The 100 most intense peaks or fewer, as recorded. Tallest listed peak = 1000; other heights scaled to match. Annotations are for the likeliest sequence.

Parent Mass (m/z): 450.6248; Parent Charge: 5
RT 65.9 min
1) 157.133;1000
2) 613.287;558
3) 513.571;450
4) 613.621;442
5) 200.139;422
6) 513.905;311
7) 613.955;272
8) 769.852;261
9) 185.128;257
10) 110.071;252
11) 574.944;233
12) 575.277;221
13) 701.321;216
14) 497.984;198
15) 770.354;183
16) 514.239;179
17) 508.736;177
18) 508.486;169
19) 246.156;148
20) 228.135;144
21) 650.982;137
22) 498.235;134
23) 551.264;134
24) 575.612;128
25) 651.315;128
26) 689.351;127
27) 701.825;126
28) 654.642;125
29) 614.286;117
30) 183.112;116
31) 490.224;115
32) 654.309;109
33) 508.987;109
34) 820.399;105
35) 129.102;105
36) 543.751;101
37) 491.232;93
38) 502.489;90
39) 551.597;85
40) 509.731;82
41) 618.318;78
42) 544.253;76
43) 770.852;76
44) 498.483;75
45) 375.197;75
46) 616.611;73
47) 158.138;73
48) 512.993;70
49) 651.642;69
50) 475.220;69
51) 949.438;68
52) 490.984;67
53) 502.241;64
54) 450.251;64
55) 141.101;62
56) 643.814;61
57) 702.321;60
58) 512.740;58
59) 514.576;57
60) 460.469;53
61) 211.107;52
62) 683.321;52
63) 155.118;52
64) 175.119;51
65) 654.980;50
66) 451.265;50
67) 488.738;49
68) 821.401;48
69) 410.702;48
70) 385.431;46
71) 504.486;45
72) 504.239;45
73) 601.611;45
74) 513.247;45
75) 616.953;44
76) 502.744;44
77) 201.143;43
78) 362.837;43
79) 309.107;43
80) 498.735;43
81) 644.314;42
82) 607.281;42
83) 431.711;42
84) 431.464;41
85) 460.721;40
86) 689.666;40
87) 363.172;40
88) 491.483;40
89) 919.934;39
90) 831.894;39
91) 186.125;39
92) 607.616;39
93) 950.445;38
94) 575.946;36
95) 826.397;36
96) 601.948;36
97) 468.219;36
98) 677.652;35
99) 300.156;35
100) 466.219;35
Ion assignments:
ion	m/z
y1	175.119
y2	246.156
y3	375.197
y4	490.224
y5	618.318
y6	689.351
y7	820.399
y7(2+)	410.702
y8	949.438
y8(2+)	475.220
y9(2+)	543.751
y9(3+)	362.837
y11(2+)	643.814
y12(2+)	701.321
y13(2+)	769.852
y13(3+)	513.571
y14(2+)	826.397
y14(3+)	551.264
y15(3+)	574.944
y16(3+)	613.287
y17(3+)	650.982
b2	185.128
y8-H2O(2+)	466.219
a2	157.133
internal AK	200.139
internal LN	228.135
internal LDA	300.156
imm H	110.071
a2 isotope	158.138
internal AK isotope	201.143
y9(3+) isotope	363.172
y13(3+) isotope	513.905
y13(3+) 2nd isotope	514.239
y13(3+) 3rd isotope	514.576
y9(2+) isotope	544.253
y14(3+) isotope	551.597
y15(3+) isotope	575.277
y15(3+) 2nd isotope	575.612
y15(3+) 3rd isotope	575.946
y16(3+) isotope	613.621
y16(3+) 2nd isotope	613.955
y16(3+) 3rd isotope	614.286
y11(2+) isotope	644.314
y17(3+) isotope	651.315
y12(2+) isotope	701.825
y12(2+) 2nd isotope	702.321
y13(2+) isotope	770.354
y13(2+) 2nd isotope	770.852
y7 isotope	821.401
y8 isotope	950.445
Assignment: ALNLDAIHDTVHEMAKDEAR
P(correct): 0.99
Chemical formula: C94H153N29O33S; Mass error: -1.3 ppm; Source protein: NADH peroxidase (DW712_01635, A0A139LS77); Position in protein: 151-170; Taxon: Bacteroides intestinalis

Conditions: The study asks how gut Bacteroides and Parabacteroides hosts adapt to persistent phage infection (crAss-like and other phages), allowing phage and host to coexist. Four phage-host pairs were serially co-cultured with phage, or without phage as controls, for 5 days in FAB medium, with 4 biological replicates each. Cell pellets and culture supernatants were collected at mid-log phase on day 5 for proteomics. The digesting enzyme was trypsin. The measurements used Orbitrap Exploris 480 as the mass spectrometer and HCD for fragmentation.